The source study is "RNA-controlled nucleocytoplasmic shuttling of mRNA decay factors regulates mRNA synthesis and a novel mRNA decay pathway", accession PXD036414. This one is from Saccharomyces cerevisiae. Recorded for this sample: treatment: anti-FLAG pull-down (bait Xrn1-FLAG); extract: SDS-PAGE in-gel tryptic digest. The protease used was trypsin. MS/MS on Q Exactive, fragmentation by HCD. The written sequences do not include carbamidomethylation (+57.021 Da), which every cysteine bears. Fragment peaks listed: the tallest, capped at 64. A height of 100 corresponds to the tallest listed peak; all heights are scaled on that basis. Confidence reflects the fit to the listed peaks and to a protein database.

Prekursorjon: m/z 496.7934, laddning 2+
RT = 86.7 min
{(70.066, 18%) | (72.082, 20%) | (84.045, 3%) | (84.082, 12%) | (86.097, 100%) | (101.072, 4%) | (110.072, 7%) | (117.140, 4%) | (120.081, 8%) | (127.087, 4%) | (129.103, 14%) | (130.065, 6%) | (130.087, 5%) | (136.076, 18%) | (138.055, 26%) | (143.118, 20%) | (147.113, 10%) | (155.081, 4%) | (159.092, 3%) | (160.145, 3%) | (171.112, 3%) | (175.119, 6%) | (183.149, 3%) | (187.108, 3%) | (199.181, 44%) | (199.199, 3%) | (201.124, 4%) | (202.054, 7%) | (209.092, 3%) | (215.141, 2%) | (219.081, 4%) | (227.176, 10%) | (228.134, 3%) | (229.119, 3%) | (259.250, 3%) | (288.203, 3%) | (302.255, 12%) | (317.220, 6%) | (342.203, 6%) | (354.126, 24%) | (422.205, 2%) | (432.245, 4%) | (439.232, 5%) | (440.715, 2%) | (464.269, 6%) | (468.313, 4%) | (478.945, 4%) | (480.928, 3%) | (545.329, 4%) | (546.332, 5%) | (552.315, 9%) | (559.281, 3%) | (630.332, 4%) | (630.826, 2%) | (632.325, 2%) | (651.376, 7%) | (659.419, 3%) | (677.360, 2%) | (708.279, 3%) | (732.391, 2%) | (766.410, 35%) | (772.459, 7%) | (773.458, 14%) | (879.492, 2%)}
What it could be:
1. LIDVLYTR 0.99
Modifications: none; Formula: C46H77N11O13; Monoisotopic mass: 991.5702 Da; Protein: E3 ubiquitin-protein ligase listerin (RKR1, Q04781); Taxon: Saccharomyces cerevisiae; Observed mass: 991.572 Da; Stretches of unproven order: Y6-T7
Assigned peaks: Imm-V (72.082) | Imm-L/I (86.097) | Imm-Y (136.076) | y1 (175.119) | a2 (199.181) | int. ID-CO (201.124) | b2 (227.176) | int. ID (229.119) | b3 (342.203) | y3-NH3 (422.205) | y3 (439.232) | y4 (552.315) | y6 (766.410) | y7 (879.492)